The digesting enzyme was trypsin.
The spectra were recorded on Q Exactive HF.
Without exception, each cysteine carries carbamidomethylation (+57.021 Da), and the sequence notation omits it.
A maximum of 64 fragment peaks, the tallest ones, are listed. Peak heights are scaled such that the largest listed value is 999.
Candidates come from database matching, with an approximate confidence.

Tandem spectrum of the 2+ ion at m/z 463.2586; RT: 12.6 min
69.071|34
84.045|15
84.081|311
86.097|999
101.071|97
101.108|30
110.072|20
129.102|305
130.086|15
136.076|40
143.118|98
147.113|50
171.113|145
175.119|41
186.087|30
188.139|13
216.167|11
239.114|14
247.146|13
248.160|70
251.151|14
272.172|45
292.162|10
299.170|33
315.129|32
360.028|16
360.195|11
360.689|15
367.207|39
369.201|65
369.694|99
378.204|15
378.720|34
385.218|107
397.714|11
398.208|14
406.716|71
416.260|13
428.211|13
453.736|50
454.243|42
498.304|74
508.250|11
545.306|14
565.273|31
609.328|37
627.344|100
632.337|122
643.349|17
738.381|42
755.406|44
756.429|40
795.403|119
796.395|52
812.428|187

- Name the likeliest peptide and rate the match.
  IGQEIHTK (confident)

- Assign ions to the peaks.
  y1: 147.113
y2: 248.160
y3: 385.218
y4: 498.304
y5: 627.344
y6: 755.406
y6++: 378.204
y7: 812.428
y7++: 406.716
b2: 171.113
b3: 299.170
b4: 428.211
y1-H2O: 129.102
y1-NH3: 130.086
y3-H2O: 367.207
y5-H2O: 609.328
y6-NH3: 738.381
y6-H2O++: 369.201
y6-NH3++: 369.694
y7-NH3: 795.403
y7-H2O++: 397.714
y7-NH3++: 398.208
a2: 143.118
GQ internal: 186.087
HT internal: 239.114
IH internal: 251.151
GQE internal: 315.129
QEIH internal: 508.250
immonium E-H2O: 84.045
immonium K-NH3: 84.081
immonium L/I: 86.097
immonium Q: 101.071
immonium K: 101.108
immonium H: 110.072

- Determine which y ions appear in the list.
  y1, y2, y3, y4, y5, y6 and y7.

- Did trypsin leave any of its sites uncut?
  The peptide contains none.

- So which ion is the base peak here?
  The ion immonium L/I accounts for m/z 86.097: the immonium ion of leucine or isoleucine.

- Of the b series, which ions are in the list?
  b2, b3 and b4.